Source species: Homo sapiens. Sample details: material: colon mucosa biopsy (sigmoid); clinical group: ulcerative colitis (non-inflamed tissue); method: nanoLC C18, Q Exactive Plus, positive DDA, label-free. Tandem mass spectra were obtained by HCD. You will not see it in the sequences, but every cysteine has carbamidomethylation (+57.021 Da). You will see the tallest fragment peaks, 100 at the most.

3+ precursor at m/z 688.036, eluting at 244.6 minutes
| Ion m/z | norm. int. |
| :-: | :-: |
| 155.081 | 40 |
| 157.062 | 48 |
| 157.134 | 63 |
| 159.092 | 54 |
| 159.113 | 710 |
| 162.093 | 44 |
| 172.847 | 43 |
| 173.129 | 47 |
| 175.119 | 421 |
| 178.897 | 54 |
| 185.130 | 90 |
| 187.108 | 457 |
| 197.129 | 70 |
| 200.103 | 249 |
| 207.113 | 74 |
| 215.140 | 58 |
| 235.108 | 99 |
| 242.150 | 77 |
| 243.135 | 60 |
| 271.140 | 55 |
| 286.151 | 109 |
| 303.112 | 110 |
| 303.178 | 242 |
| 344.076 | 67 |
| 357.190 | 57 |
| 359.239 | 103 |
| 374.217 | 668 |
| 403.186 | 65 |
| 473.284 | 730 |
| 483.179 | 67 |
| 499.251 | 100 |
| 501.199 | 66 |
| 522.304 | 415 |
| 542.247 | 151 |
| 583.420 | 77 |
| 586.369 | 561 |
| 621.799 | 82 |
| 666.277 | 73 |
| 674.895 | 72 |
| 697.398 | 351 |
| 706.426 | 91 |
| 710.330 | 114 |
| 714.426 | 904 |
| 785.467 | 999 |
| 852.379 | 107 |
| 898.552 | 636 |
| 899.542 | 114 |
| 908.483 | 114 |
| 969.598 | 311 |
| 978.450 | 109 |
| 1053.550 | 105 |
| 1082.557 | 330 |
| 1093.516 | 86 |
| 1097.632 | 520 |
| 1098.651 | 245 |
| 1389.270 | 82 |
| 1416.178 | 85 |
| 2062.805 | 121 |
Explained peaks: 175.119 = y1 +R, 303.178 = y2 +Q, 374.217 = y3 +A, 473.284 = y4 +V, 586.369 = y5 +L, 714.426 = y6 +Q, 785.467 = y7 +A, 898.552 = y8 +L, 969.598 = y9 +A, 1097.632 = y11 +GA, 187.108 = b2 +SV, 852.379 = b8, 1093.516 = b11 +LGA, 286.151 = y2-NH3, 357.190 = y3-NH3, 697.398 = y6-NH3, 159.113 = a2, 157.134 = internal AL-CO, 185.130 = internal AL, 200.103 = internal AQ, 207.113 = internal FS-CO, 215.140 = internal EL-CO, 235.108 = internal FS, 242.150 = internal QL, 243.135 = internal EL
Call: SVFSSSQELGAALAQLVAQR, probability 0.99
PTMs: none | Theoretical neutral mass: 2061.0855 Da | Protein: 6-phosphogluconolactonase (PGLS, O95336) | Residues the ladder does not order: S1-V2, F3-E8, G10-A11